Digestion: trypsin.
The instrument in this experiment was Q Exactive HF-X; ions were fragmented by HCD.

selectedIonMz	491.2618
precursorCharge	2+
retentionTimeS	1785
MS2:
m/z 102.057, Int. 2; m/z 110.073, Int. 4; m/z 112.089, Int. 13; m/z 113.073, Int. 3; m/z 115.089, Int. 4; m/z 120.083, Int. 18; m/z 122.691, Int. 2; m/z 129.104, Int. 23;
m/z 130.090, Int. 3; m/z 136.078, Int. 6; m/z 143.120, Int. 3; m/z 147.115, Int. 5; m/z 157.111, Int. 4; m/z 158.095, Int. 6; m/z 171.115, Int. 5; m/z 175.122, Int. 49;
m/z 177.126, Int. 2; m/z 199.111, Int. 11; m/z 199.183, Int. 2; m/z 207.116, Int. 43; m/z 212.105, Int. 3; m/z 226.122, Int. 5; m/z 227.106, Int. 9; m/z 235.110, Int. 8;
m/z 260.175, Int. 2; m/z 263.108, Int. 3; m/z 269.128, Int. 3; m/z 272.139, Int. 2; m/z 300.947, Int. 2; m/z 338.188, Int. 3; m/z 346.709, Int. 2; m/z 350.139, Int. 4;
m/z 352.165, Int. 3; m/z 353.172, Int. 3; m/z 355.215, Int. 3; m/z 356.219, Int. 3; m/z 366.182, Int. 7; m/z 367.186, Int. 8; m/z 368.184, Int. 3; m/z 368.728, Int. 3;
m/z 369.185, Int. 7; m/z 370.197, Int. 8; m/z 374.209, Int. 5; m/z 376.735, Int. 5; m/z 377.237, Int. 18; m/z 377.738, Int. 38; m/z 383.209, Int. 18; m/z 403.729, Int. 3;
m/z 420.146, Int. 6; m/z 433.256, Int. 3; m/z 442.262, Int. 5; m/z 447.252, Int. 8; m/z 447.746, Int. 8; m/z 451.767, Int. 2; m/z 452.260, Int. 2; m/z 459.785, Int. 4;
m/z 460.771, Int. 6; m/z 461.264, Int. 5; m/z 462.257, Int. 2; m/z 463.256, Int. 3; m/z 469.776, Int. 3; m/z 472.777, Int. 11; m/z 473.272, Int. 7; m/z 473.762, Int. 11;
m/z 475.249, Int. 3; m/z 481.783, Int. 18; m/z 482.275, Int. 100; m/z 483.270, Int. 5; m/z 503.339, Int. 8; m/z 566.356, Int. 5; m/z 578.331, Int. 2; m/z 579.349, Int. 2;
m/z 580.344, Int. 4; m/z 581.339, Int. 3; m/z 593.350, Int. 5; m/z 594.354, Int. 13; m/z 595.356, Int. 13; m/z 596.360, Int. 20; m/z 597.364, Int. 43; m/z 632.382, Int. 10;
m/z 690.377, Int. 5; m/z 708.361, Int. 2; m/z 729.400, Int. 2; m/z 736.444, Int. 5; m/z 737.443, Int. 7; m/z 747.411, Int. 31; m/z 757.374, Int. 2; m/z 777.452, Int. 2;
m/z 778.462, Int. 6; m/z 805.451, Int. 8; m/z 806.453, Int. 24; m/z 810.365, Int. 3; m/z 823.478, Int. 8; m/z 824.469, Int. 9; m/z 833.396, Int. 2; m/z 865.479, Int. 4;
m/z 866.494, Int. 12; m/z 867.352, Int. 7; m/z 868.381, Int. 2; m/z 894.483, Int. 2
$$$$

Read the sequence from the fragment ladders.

A neutral mass of 980.509 Da follows from the precursor at m/z 491.2618 with charge 2+.

y-ion series, C-terminus onward, starting at 19.018 (water plus a proton):
y1 175.122: +156.104 = R
y? 503.339: +328.217 = a stretch that the mass alone does not identify
y? 632.382: +129.043 = E
y? 747.411: +115.029 = D
y? 894.483: +147.072 = F
From the last y ion to the whole peptide (MH+): 87.03 = S

b series, reading in from the N-terminus, initial value a proton (1.007):
b2 235.110: +234.103 = tentatively A + Y, or F + S, or H + P, order unknown
b3 350.139: +115.029 = D

From these steps alone: SFDE<gap 328.217>R.

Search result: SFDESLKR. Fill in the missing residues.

328.217 = SLK (calculated 328.211)
Calculated mass 980.493 Da; observed 980.509 Da.

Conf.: very high, 98%
Matched peaks: 102.057 [E immonium], 112.089 [R-NH3 immonium], 120.083 [F immonium], 157.111 [y1-H2O], 158.095 [y1-NH3], 175.122 [y1], 207.116 [a2], 235.110 [b2], 350.139 [b3], 374.209 [y6^2], 447.746 [y7^2], 503.339 [y4], 632.382 [y5], 729.400 [y6-H2O], 747.411 [y6], 894.483 [y7]